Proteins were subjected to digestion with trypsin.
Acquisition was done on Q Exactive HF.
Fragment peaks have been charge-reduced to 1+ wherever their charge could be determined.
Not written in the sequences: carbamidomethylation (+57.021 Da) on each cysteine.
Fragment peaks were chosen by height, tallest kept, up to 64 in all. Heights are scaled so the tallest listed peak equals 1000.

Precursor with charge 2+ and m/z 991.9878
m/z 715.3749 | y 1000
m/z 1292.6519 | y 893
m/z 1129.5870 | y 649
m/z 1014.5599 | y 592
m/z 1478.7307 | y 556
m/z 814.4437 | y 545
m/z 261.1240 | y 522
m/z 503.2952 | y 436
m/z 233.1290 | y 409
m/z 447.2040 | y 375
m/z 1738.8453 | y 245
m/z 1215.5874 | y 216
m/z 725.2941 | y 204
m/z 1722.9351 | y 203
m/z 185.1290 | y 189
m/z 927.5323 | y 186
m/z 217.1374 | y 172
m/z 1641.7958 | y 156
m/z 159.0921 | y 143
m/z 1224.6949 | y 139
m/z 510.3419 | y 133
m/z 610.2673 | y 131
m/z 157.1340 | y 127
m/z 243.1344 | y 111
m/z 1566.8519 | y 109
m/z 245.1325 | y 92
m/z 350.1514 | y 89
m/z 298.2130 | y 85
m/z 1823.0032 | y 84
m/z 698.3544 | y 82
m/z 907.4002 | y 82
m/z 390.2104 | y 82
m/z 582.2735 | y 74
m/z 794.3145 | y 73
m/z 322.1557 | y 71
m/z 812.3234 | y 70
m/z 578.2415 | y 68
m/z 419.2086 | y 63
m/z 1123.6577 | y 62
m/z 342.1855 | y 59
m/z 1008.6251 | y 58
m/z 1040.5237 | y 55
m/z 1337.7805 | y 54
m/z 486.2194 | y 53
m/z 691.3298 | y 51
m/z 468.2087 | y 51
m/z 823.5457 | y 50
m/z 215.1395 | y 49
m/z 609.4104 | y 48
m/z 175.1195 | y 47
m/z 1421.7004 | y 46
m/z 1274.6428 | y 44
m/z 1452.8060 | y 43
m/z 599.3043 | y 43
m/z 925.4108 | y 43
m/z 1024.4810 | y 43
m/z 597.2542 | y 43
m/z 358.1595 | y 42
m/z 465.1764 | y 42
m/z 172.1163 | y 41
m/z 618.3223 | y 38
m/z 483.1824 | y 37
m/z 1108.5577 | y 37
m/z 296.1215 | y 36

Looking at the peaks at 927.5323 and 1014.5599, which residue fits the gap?
The difference is 87.0276, which corresponds to serine (S), residue mass 87.0320.

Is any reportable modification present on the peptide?
None to report.

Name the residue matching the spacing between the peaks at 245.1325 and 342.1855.
Gap: 97.0530 | Match: proline (P) | Residue mass: 97.0528

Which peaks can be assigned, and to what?
175.1195,y1+
390.2104,y4+
503.2952,y5+
618.3223,y6+
715.3749,y7+
814.4437,y8+
927.5323,y9+
1014.5599,y10+
1129.5870,y11+
1292.6519,y12+
1478.7307,y13+
1641.7958,y14+
1738.8453,y15+
245.1325,b2+
342.1855,b3+
691.3298,b5+
698.3544,y7-NH3+
1274.6428,y12-H2O+
217.1374,a2+
233.1290,int. PY-CO
261.1240,int. PY
322.1557,int. YW-CO
350.1514,int. YW
447.2040,int. PYW
465.1764,int. WYD
610.2673,int. PYWY
725.2941,int. PYWYD
812.3234,int. PYWYDS
159.0921,imm W

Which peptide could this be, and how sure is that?
  MLPYWYDSIVPDLSAGR: 99%

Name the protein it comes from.
2,3-bisphosphoglycerate-dependent phosphoglycerate mutase (gpmA2, A0ABY3Z5M1), residues 163 to 179.

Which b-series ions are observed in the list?
b2, b3 and b5.